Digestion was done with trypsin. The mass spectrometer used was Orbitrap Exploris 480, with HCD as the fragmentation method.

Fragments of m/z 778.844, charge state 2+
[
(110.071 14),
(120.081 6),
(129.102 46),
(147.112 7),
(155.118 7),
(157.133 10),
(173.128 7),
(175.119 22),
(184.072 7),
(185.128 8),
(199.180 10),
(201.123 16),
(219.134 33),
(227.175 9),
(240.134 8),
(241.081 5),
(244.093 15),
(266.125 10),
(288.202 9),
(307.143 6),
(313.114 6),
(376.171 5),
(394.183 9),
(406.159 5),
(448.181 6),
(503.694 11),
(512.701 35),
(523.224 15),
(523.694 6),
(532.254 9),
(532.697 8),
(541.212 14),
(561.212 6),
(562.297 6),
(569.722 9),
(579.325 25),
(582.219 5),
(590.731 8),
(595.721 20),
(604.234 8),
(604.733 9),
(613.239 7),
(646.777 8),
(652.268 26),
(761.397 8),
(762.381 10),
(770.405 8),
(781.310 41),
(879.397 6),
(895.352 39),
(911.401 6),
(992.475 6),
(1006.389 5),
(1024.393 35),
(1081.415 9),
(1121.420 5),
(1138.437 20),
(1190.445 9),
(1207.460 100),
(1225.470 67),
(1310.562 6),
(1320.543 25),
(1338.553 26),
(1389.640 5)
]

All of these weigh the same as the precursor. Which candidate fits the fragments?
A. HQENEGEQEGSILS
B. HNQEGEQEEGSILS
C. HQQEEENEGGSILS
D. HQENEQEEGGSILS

Best fit: C

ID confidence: 0.99
Fragment ions: 110.071 Imm-H; 199.180 int(IL-CO); 201.123 y2-H2O; 219.134 y2; 227.175 int(IL); 244.093 int(EN); 266.125 b2; 376.171 b3-H2O; 394.183 b3; 448.181 b7++; 503.694 b8-H2O++; 512.701 b8++; 523.224 b4; 532.697 b9-NH3++; 541.212 b9++; 561.212 b10-NH3++; 569.722 b10++; 604.234 b11-H2O++; 604.733 b11-H2O++ isotope; 613.239 b11++; 652.268 b5; 781.310 b6; 895.352 b7; 1006.389 b8-H2O; 1024.393 b8; 1081.415 b9; 1121.420 b10-NH3; 1138.437 b10; 1207.460 b11-H2O; 1225.470 b11; 1310.562 a12; 1320.543 b12-H2O; 1338.553 b12